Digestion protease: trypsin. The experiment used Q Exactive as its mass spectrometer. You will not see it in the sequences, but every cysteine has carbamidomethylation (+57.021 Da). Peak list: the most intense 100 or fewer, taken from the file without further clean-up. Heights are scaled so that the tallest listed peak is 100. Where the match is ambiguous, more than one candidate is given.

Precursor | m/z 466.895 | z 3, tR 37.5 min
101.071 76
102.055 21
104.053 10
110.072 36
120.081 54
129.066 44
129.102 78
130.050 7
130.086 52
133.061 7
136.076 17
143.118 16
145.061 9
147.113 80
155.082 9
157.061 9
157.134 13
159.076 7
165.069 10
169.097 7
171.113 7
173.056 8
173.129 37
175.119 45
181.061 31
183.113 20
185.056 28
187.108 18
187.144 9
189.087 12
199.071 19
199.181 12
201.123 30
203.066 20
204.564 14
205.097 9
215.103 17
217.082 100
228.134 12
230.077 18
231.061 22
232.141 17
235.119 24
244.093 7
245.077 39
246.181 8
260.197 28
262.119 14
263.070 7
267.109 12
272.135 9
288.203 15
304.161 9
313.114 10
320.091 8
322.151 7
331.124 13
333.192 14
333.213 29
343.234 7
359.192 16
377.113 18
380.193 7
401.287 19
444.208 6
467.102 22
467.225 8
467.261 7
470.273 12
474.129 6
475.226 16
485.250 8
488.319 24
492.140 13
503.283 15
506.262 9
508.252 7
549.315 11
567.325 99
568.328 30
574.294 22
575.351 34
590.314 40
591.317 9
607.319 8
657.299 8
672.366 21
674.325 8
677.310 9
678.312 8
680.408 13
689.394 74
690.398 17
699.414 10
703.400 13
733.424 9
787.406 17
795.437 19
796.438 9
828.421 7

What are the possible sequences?
GAVDGGM[+15.9949]DIPHSVK
Match confidence: almost certain

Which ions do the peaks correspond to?
101.071 = a2, 104.053 = immonium M, 110.072 = immonium H, 129.066 = b2, 129.102 = y1-H2O, 130.086 = y1-NH3, 147.113 = y1, 228.134 = b3, 230.077 = int. DGG, 246.181 = y2, 320.091 = int. GM[+15.9949]D, 322.151 = int. PHS, 333.213 = y3, 377.113 = int. DGGM[+15.9949], 470.273 = y4, 549.315 = y5-H2O, 567.325 = y5, 568.328 = y5 isotope, 680.408 = y6, 795.437 = y7, 796.438 = y7 isotope

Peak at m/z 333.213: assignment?
m/z 333.213 represents y3, namely the last 3 residues (SVK), charge 1+.